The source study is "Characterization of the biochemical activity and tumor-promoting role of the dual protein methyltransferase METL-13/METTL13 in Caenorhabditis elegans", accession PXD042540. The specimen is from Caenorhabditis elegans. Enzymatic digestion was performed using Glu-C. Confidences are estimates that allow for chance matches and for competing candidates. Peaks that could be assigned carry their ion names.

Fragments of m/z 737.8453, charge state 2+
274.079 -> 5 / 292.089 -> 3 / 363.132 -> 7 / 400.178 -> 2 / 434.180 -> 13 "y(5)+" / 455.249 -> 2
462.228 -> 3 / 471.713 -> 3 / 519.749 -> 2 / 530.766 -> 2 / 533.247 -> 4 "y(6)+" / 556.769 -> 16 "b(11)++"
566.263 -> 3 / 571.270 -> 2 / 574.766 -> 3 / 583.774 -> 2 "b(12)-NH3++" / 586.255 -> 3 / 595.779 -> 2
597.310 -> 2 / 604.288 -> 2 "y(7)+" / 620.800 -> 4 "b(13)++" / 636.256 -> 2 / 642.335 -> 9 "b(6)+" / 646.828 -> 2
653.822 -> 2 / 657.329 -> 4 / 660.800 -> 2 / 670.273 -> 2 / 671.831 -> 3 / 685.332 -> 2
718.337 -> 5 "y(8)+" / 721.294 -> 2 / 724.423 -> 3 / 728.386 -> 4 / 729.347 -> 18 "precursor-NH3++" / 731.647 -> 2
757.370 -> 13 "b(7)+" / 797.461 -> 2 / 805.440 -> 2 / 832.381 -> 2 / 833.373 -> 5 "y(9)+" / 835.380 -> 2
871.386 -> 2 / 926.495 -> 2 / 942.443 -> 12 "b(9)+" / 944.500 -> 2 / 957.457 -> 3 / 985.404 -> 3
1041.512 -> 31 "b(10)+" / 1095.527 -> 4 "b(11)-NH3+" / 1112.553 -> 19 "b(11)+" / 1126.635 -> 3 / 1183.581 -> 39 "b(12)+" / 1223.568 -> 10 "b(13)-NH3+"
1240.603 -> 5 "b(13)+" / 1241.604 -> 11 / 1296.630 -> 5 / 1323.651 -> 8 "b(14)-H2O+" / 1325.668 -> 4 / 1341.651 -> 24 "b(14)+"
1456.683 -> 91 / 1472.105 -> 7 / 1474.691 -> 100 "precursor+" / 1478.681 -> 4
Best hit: GAQKAWDNAVAAGTD, almost certain, 99%
PTMs: none
Molecular formula: C62H95N19O23
Backbone bonds with an ion: 9 of 14
Protein match: Lupus La protein (ssb-1, O01806)
Species: Caenorhabditis elegans
Observed mass: 1473.676 Da
Order not shown by the fragments: G1-W6